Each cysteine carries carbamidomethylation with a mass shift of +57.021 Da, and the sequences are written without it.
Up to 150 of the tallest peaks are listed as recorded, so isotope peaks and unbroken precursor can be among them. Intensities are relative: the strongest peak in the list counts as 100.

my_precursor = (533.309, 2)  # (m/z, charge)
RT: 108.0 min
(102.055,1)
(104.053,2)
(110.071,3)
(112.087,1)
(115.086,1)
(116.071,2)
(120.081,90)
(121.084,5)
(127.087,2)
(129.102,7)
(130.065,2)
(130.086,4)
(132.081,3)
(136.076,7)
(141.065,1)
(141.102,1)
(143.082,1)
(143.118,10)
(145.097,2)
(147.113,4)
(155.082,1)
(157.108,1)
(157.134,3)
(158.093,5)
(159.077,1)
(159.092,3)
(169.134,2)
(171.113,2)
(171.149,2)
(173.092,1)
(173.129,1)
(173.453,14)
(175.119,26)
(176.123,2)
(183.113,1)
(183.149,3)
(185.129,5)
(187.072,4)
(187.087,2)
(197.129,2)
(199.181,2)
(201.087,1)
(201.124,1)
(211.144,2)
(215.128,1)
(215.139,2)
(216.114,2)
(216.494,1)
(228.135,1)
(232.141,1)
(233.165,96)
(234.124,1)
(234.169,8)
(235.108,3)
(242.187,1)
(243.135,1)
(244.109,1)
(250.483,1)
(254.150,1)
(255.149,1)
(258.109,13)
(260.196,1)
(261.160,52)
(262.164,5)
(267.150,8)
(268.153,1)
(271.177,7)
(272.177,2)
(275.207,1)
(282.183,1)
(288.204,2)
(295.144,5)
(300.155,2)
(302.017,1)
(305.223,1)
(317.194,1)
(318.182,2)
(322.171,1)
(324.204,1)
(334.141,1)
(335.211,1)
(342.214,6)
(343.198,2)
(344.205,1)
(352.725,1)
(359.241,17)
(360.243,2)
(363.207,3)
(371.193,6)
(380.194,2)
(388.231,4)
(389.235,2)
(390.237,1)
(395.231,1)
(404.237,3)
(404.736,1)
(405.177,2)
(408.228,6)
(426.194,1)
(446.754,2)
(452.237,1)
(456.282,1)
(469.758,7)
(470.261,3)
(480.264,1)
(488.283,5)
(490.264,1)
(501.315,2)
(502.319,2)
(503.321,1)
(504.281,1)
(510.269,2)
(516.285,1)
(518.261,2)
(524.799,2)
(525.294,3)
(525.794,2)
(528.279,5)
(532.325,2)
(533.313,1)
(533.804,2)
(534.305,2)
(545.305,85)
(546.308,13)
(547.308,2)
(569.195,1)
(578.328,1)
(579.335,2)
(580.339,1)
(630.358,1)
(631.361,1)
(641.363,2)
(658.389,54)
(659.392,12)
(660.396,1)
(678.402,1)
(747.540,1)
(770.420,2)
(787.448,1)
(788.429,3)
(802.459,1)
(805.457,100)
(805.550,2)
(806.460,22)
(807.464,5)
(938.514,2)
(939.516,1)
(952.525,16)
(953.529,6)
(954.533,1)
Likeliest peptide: LFFIGEALR
Chance of being right: 99%
PTMs: none
Chemical formula: C52H80N12O12
Calculated monoisotopic mass: 1064.6019 Da
Matched intensity: 80%
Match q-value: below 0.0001
Protein: Carbamoyl phosphate synthase large chain (carB, Q8RG86)
Residues: 432-440
Taxon: Fusobacterium nucleatum
Precursor neutral mass: 1064.603 Da
Residues the ladder does not order: none
Ion assignments:
175.119: y1
288.204: y2
359.241: y3
488.283: y4
545.305: y5
658.389: y6
805.457: y7
952.525: y8
261.160: b2
408.228: b3
578.328: b5
157.108: y1-H2O
158.093: y1-NH3
271.177: y2-NH3
342.214: y3-NH3
528.279: y5-NH3
641.363: y6-NH3
787.448: y7-H2O
788.429: y7-NH3
233.165: a2
524.799: precursor-NH3^2
533.313: precursor^2
143.118: int(IG-CO)
157.134: int(AL-CO)
159.077: int(GE-CO)
171.113: int(IG)
173.092: int(EA-CO)
185.129: int(AL)
187.072: int(GE)
201.087: int(EA)
258.109: int(GEA)
267.150: int(FF-CO)
295.144: int(FF)
300.155: int(IGE)
318.182: int(FIG)
371.193: int(IGEA)
102.055: immonium E
112.087: immonium R-NH3
120.081: immonium F
121.084: immonium F+i
176.123: y1+i
234.169: a2+i
262.164: b2+i
268.153: int(FF-CO)+i
360.243: y3+i
546.308: y5+i
547.308: y5+2i
659.392: y6+i
660.396: y6+2i
806.460: y7+i
807.464: y7+2i
953.529: y8+i
954.533: y8+2i

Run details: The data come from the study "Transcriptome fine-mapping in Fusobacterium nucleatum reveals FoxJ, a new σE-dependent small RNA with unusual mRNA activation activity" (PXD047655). Species sampled: Fusobacterium nucleatum subsp. nucleatum ATCC 23726. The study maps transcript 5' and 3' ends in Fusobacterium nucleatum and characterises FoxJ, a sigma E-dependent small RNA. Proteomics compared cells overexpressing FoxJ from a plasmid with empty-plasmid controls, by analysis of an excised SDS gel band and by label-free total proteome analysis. Sample conditions: strain: ATCC 23726; material: cells; genome: NZ_CP028109.1. Digestion enzyme: trypsin. Spectra from Orbitrap Fusion, fragmentation method HCD.